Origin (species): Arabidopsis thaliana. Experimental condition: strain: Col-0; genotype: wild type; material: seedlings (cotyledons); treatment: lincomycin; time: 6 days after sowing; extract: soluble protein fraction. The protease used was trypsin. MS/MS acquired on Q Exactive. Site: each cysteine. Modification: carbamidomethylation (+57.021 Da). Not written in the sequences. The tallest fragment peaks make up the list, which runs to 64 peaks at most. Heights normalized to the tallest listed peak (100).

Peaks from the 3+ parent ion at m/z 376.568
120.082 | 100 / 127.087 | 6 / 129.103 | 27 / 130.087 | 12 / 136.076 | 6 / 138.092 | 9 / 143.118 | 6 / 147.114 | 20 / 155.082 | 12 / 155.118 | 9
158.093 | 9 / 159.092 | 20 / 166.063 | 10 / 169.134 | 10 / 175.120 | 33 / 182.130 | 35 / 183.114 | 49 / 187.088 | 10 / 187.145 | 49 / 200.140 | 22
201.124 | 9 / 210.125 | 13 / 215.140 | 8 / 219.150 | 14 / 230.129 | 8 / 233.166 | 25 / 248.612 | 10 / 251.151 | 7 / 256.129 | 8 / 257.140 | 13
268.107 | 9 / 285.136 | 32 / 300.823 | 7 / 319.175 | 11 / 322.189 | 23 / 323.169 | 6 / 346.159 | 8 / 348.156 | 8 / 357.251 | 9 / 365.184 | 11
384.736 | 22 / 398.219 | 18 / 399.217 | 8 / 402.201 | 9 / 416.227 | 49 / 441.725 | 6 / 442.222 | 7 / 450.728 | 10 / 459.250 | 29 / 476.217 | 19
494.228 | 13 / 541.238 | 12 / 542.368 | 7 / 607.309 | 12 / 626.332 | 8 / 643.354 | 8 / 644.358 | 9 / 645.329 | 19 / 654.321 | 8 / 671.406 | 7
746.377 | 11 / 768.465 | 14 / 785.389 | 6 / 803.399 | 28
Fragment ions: imm(F) 120.082, y1-H2O 129.103, y1-NH3 130.087, y1 147.114, a2 233.166, y3 357.251, y7++ 384.736, y5 542.368, b6 643.354, y6 671.406, y7 768.465
Proposed peptides:
* IFVPEGKPLK	99%
Formula: C55H90N12O13
Intensity explained: 24%
Bond coverage: 6 of 9
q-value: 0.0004